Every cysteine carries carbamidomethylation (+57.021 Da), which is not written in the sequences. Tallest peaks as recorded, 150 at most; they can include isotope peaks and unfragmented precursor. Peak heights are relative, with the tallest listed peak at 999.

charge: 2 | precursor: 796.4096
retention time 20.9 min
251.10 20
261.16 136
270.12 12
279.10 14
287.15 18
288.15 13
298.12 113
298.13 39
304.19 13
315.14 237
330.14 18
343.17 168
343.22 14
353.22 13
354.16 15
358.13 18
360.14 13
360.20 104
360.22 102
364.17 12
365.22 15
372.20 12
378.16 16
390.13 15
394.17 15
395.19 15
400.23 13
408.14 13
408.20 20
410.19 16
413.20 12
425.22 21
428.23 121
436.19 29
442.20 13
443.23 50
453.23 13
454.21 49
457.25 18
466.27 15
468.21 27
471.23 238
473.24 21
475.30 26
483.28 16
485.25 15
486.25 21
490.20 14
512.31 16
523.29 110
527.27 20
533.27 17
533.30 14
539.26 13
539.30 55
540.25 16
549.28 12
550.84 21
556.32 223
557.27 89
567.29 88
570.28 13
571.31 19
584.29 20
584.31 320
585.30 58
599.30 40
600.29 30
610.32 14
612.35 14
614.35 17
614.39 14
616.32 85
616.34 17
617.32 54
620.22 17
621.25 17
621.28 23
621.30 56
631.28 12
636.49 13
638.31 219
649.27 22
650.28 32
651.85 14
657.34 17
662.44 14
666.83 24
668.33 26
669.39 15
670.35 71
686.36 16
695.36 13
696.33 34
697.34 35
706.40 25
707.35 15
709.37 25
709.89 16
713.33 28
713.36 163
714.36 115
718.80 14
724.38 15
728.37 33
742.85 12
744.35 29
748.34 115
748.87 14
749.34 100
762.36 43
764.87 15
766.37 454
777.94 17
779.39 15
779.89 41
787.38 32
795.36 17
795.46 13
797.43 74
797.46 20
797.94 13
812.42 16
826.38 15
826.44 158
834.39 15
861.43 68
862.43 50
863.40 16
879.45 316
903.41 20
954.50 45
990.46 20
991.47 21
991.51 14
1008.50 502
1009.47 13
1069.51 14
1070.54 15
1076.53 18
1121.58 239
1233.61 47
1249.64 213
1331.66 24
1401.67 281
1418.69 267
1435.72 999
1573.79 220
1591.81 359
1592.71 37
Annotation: 251.10 -> DY-CO internal; 261.16 -> y2; 279.10 -> DY internal; 287.15 -> WQ-CO internal; 315.14 -> WQ internal; 343.17 -> b3; 360.22 -> y3; 378.16 -> DYV internal; 428.23 -> WQL internal; 453.23 -> b4-H2O; 454.21 -> b4-NH3; 471.23 -> b4; 523.29 -> y4; 556.32 -> a5; 557.27 -> WQLE internal; 567.29 -> b5-NH3; 584.31 -> b5; 616.32 -> y10-H2O++; 621.28 -> y5-NH3; 638.31 -> y5; 695.36 -> b6-H2O; 696.33 -> b6-NH3; 709.37 -> y11-H2O++; 713.36 -> b6; 714.36 -> b6 iso1; 766.37 -> y6; 826.44 -> b7; 861.43 -> y7-H2O; 862.43 -> y7-H2O iso1; 879.45 -> y7; 954.50 -> b8; 991.47 -> y8-NH3; 1008.50 -> y8; 1069.51 -> b9; 1121.58 -> y9; 1249.64 -> y10; 1331.66 -> b11; 1418.69 -> y11-NH3; 1435.72 -> y11; 1591.81 -> p
Match: GVWQLELQDYVNK 99%
Mods: none; Theoretical neutral mass: 1590.8042 Da; Precursor error: +0.3 ppm; Bond coverage: 10 of 12; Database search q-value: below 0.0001; From protein: Iron transporter FTH1 (FTH1, P38310); Neutral mass: 1590.805 Da; Order taken from the database: G1-V2, N12-K13

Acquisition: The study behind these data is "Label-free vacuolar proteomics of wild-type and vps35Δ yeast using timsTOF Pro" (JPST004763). Origin (species): Saccharomyces cerevisiae. The sample: strain: BY4741; material: isolated vacuoles; genotype: vps35 deletion; time: stationary phase. For digestion, trypsin was used. Which instrument? timsTOF Pro.